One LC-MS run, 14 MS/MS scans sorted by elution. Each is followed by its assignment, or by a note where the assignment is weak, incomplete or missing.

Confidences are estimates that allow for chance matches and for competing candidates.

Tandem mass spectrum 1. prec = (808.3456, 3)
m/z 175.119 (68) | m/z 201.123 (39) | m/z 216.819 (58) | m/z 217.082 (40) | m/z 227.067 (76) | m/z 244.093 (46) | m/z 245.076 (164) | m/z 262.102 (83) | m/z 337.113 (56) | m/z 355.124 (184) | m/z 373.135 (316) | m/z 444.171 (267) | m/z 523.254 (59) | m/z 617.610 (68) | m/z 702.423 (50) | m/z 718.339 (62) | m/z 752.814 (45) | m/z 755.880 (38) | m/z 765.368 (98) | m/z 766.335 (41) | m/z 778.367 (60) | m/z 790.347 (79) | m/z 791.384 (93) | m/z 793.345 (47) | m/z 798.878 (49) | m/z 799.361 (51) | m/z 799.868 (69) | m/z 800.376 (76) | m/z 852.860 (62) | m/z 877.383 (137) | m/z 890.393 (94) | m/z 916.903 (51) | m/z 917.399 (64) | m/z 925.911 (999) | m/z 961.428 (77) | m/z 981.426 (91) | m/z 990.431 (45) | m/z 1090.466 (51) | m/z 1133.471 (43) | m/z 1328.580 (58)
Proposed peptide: [Formyl]-SEQAEPPAAADTHEAGDQNEAEK, 60%; or S[Formyl]EQAEPPAAADTHEAGDQNEAEK, 25%
Ion assignments, assuming the first: y18++ (925.911); b3 (373.135); b4 (444.171); b3-H2O (355.124); b2 (245.076); y17++ (877.383); y8 (890.393); y19-H2O++ (981.426); y9 (961.428); b2-H2O (227.067); y18-NH3++ (917.399); y6 (718.339); int(PPAAAD) (523.254); y12 (1328.580); y10 (1090.466); y18-H2O++ (916.903); y15++ (793.345); int(DQ) (244.093); y19++ (990.431); a2 (217.082)

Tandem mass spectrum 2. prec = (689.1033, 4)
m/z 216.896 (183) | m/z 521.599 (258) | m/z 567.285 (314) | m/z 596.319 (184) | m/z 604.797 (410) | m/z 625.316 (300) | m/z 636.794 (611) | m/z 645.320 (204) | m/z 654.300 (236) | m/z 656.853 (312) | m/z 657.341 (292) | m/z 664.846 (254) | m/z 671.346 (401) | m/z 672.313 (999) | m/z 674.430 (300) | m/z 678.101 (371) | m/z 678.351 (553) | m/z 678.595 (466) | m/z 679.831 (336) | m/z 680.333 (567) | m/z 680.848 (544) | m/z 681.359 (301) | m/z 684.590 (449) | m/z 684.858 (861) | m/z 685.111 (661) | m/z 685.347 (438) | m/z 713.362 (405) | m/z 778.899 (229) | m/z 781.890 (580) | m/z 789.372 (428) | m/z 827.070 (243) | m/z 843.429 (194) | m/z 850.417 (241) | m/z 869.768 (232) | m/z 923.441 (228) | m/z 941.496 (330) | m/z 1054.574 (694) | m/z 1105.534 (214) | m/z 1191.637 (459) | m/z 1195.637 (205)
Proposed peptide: no confident match

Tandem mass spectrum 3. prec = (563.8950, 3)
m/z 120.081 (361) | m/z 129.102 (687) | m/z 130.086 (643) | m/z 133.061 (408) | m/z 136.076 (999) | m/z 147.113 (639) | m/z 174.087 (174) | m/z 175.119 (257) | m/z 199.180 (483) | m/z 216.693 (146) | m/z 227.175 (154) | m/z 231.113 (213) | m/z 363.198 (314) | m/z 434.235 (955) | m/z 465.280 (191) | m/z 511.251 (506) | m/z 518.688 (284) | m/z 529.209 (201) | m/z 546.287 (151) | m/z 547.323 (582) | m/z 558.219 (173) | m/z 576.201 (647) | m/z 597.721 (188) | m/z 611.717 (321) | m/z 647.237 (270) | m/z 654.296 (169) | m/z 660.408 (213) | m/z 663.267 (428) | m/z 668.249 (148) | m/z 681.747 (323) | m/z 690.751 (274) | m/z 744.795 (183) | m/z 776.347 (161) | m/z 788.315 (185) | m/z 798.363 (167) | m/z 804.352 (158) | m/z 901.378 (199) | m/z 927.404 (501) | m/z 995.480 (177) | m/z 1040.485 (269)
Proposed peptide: NSYVAGQYDDAASYK, carrying a calcium ion in place of two protons (+37.947 Da) at an undetermined site, 40%
Ion assignments: immonium Y (136.076); y1-H2O (129.102); y1-NH3 (130.086); y1 (147.113); y12++ (663.267); y14++ (788.315); y13++ (744.795); a2 (174.087); precursor-NH3+++ (558.219)

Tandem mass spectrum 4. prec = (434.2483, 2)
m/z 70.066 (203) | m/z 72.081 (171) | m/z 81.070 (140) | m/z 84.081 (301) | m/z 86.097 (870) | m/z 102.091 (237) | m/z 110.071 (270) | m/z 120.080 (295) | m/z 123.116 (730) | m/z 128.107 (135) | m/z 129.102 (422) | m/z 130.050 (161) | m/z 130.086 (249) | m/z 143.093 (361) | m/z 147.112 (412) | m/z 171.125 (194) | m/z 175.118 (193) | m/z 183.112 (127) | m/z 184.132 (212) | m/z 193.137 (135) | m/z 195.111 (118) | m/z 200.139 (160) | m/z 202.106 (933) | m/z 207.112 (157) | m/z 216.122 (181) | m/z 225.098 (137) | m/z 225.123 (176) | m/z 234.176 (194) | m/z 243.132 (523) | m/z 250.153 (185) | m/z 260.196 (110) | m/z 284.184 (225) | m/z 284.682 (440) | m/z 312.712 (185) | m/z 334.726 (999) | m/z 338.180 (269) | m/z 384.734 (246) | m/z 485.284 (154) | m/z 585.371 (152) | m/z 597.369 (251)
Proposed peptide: unassigned

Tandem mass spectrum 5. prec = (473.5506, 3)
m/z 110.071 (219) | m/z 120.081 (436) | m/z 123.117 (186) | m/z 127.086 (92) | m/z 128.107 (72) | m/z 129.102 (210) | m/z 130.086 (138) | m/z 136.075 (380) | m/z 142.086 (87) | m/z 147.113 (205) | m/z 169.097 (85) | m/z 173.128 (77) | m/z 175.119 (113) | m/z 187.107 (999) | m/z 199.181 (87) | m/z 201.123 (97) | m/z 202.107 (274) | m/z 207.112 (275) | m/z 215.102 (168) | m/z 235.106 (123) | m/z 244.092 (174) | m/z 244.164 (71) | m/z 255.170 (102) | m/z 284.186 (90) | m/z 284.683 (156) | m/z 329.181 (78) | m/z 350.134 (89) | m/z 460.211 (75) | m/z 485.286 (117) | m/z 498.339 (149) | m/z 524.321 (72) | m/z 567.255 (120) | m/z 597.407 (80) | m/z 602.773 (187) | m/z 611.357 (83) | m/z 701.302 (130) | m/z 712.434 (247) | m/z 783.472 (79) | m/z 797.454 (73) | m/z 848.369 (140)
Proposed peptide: DVAGDIFHQ[Deamidated]QC[Carbamidomethyl]K, 50%; or DVAGDIFHQQ[Deamidated]C[Carbamidomethyl]K, 35%
Protein match: Glucose-6-phosphate 1-dehydrogenase X (G6pdx, Q00612)
Taxon: Mus musculus
Ion assignments, assuming the first: a2 (187.107); immonium F (120.081); immonium H (110.071); y1-H2O (129.102); y1 (147.113); y10++ (602.773); int(AGD) (244.092); b2 (215.102); y6 (848.369); y1-NH3 (130.086); y5 (701.302); y9++ (567.255)

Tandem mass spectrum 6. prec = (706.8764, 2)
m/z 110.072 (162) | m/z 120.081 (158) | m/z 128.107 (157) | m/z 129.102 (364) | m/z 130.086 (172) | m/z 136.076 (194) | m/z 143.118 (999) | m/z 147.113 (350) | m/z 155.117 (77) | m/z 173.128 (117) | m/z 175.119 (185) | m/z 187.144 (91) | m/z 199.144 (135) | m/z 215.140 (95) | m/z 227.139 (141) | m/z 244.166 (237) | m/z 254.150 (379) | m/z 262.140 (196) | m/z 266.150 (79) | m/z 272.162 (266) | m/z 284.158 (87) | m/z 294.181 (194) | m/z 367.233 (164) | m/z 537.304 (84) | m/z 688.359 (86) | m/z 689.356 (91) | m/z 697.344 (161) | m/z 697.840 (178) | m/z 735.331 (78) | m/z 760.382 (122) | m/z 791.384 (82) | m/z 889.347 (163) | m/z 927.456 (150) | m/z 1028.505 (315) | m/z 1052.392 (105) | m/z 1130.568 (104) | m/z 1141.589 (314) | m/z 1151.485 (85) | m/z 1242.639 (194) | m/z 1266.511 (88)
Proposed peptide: [Carbamidomethyl]-ITITFQDKDFK, 80%
Ion assignments: a1 (143.118); b2-H2O (254.150); y1-H2O (129.102); y1 (147.113); y8 (1028.505); y9 (1141.589); b2 (272.162); a2 (244.166); y2 (294.181); y10 (1242.639); y1-NH3 (130.086); b3-H2O (367.233); immonium F (120.081); y7 (927.456); int(TI) (215.140); int(TI-CO) (187.144); y4 (537.304)

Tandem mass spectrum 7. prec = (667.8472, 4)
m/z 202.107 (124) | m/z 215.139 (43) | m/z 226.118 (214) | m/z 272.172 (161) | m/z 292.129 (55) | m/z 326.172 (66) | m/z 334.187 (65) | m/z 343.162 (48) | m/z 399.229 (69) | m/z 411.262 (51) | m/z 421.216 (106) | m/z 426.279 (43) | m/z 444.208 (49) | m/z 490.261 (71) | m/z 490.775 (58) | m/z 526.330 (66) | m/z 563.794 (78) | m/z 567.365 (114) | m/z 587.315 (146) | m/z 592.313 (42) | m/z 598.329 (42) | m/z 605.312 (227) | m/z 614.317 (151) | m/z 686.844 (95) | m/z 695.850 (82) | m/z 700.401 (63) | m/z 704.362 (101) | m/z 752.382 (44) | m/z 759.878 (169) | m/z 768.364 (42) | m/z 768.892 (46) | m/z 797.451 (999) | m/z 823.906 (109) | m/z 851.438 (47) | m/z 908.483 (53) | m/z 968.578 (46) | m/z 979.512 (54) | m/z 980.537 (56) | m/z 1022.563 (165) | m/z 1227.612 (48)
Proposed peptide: [Delta:H(2)C(2)]-LGHSPPHVQFTYQQPQPLSVEPR, 70%
Ion assignments: y7 (797.451); b11-H2O++ (605.312); int(QP) (226.118); b13++ (759.878); y9 (1022.563); y2 (272.172); b11++ (614.317); y5 (587.315); b4-H2O++ (202.107); b14++ (823.906); b4 (421.216); b12-H2O++ (686.844); b12++ (695.850); b10++ (563.794); b9++ (490.261); y7++ (399.229); int(VEP) (326.172); b3 (334.187); y6 (700.401); int(YQ) (292.129); b9 (979.512); y8-NH3 (908.483); b7 (752.382)

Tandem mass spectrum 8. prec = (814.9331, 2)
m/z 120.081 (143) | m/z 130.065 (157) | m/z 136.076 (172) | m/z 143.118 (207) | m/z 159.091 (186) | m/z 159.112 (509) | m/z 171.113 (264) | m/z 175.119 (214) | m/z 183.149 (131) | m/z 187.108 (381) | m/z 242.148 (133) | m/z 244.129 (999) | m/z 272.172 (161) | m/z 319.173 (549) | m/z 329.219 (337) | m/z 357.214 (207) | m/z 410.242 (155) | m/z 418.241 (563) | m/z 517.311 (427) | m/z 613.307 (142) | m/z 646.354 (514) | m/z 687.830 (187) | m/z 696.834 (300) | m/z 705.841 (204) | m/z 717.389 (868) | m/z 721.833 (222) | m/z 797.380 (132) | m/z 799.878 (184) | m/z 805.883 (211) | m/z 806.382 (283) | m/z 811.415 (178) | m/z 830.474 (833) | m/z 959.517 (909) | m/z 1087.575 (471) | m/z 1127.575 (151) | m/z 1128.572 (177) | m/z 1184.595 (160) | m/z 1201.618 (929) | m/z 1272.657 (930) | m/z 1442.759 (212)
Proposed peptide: unknown

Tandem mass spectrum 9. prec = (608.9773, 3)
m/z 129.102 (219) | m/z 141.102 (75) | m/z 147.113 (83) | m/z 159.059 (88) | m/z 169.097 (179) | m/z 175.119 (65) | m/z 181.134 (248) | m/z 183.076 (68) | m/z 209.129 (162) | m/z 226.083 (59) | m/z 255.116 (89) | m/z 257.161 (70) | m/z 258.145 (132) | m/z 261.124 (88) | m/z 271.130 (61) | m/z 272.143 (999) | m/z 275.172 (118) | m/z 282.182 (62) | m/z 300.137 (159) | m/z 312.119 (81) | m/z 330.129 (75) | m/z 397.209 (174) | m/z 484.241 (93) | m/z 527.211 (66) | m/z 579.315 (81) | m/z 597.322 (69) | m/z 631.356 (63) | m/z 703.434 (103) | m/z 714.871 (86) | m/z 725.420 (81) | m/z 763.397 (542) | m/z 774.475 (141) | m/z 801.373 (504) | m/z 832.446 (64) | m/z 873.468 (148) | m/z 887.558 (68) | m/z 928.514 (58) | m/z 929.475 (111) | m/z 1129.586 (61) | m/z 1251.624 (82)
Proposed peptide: [Delta:H(2)C(2)]-C[Carbamidomethyl]IPALDSLKPANEDQK, 35%
Ion assignments: a2 (272.143); y14++ (763.397); y7 (801.373); y1-H2O (129.102); int(PA) (169.097); int(PALD) (397.209); b2 (300.137); y2-NH3 (258.145); y2 (275.172); y8 (929.475); int(PALDS) (484.241); a1 (159.059); y13++ (714.871); y1 (147.113); int(PA-CO) (141.102); y2-H2O (257.161); int(PALDSL) (597.322); int(PANED) (527.211); int(IPA) (282.182); y10 (1129.586)

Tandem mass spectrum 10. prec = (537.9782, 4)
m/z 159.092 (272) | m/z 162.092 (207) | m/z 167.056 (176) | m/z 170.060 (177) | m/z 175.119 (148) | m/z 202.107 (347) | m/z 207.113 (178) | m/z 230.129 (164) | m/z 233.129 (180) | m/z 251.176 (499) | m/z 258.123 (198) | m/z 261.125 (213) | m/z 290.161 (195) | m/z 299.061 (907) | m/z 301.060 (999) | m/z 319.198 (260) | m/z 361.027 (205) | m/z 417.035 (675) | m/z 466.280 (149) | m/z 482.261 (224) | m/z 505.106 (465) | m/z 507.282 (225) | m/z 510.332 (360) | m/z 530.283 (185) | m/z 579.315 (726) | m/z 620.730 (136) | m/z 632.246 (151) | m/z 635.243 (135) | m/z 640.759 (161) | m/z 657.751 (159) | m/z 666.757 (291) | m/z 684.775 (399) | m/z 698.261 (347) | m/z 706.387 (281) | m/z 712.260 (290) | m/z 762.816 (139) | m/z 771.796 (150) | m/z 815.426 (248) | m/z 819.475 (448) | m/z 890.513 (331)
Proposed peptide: YAQDFGVVEESC[Carbamidomethyl]FPYTAK with a calcium ion in place of two protons (+37.947 Da) (unlocalised), 40%
Ion assignments: y5 (579.315); y11++ (684.775); y3 (319.198); y4 (482.261); y5++ (290.161); a2 (207.113); y13++ (762.816); y10++ (635.243)

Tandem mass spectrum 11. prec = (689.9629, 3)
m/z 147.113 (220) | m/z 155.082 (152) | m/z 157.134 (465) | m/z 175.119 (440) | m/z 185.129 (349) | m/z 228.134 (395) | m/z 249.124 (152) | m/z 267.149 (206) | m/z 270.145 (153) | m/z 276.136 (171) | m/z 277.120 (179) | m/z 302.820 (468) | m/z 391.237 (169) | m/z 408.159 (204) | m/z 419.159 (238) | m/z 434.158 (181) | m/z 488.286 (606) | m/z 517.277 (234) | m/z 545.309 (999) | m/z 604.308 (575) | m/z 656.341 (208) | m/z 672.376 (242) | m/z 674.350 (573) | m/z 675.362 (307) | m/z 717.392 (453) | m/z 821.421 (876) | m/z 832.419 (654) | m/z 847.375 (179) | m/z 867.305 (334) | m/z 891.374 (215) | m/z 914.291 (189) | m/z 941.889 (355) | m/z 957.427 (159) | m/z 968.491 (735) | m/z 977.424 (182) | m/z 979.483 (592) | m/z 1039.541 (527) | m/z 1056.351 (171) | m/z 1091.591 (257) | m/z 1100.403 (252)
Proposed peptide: LATGSDDNC[Carbamidomethyl]AAFFEGPPFK and an aluminium ion in place of three protons (+23.958 Da), position not fixed by the fragments, 90%
Protein match: WD repeat-containing protein 1 (Wdr1, O88342)
Taxon: Mus musculus
Ion assignments: y5 (545.309); y7 (821.421); y8 (968.491); y4 (488.286); y6 (674.350); y9 (1039.541); a2 (157.134); b2 (185.129); b11 (1100.403); y1 (147.113); y6-H2O (656.341); int(FE) (277.120); y3 (391.237); int(GP) (155.082); int(FE-CO) (249.124)

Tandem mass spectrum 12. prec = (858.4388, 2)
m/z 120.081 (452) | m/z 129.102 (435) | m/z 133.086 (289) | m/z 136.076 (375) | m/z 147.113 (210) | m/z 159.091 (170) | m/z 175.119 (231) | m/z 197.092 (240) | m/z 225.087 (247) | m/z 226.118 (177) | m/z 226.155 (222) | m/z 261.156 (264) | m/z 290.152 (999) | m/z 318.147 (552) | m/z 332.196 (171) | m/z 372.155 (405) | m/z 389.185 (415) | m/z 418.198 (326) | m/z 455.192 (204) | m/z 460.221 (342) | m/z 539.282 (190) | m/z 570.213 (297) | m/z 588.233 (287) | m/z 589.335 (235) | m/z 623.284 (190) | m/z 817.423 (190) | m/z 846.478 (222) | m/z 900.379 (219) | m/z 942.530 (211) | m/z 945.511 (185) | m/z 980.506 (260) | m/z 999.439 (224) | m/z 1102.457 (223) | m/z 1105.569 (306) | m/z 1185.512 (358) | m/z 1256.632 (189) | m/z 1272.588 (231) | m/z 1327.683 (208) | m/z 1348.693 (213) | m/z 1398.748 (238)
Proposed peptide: [Carbamidomethyl]-M[Oxidation]LAAYLYEVSQLKN, 70%
Ion assignments: a2 (290.152); b2 (318.147); b3 (389.185); immonium Y (136.076); b4 (460.221); y2 (261.156); y8 (980.506); y12 (1398.748); y5 (589.335); y11 (1327.683); b5 (623.284); y10 (1256.632)

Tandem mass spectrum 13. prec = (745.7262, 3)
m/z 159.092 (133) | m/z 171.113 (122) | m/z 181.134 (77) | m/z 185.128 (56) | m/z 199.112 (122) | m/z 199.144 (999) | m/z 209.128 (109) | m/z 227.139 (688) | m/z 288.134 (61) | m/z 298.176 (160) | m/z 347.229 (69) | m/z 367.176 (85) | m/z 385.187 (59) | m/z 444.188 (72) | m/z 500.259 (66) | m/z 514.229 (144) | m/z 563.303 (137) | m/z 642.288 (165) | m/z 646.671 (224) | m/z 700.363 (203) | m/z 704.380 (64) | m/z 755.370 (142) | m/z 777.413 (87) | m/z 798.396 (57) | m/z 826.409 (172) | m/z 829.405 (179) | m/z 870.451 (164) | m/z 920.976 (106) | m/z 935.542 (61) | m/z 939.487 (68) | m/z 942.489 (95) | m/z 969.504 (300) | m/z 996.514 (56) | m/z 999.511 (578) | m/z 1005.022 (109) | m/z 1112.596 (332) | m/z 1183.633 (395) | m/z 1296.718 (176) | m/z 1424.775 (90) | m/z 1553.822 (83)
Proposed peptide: [Acetyl]-ALAPTWEQLALGLEHSETVK, 80%
Ion assignments: a2 (199.144); b2 (227.139); y9 (999.511); y11 (1183.633); y10 (1112.596); y17++ (969.504); y17+++ (646.671); y6 (700.363); y7 (829.405); y12 (1296.718); int(PTWEQ) (642.288); y15++ (870.451); b3 (298.176); int(PTWE) (514.229); int(PTWEQL) (755.370); y5 (563.303); immonium W (159.092); int(LG) (171.113); b2-H2O (209.128); y18++ (1005.022); y16++ (920.976); y8 (942.489); y13 (1424.775); y14++ (777.413); int(PTW-H2O) (367.176); y14 (1553.822); int(WEQ) (444.188); y3 (347.229); y9++ (500.259); y13-NH3++ (704.380); int(TW) (288.134); int(PTW) (385.187); y18-NH3++ (996.514); int(LA) (185.128)

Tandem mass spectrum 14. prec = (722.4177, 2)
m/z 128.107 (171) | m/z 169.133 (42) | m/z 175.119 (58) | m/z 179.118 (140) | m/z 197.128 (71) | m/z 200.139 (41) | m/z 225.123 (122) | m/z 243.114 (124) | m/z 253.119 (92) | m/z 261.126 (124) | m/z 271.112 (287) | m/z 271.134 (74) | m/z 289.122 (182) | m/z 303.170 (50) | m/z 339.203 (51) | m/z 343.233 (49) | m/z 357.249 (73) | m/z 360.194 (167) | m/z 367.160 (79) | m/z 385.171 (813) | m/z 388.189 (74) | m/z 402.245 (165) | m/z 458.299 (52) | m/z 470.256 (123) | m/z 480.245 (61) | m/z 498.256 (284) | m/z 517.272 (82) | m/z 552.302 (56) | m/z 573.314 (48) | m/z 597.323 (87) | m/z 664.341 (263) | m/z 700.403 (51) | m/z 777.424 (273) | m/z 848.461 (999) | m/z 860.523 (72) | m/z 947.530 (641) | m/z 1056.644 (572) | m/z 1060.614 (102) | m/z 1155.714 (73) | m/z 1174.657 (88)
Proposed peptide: [Acetyl]-M[Oxidation]VVPVAALFTPLK, 35%
Ion assignments: y10 (1056.644); b2-H2O (271.112); b2 (289.122); a3 (360.194); a2 (261.126); b2-CH4SO (225.123); b3 (388.189); y11 (1155.714); y3 (357.249); y8 (860.523); y4 (458.299); int(PVAA) (339.203)

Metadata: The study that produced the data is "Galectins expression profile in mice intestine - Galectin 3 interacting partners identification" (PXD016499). Sample origin: Mus musculus. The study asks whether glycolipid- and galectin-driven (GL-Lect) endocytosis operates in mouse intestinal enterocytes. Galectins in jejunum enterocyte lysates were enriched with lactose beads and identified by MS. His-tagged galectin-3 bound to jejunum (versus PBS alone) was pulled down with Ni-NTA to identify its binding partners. Conditions of this sample: strain: C57BL/6; material: jejunum enterocytes. Protease for the digest: trypsin. The technique used to fragment the peptides was HCD.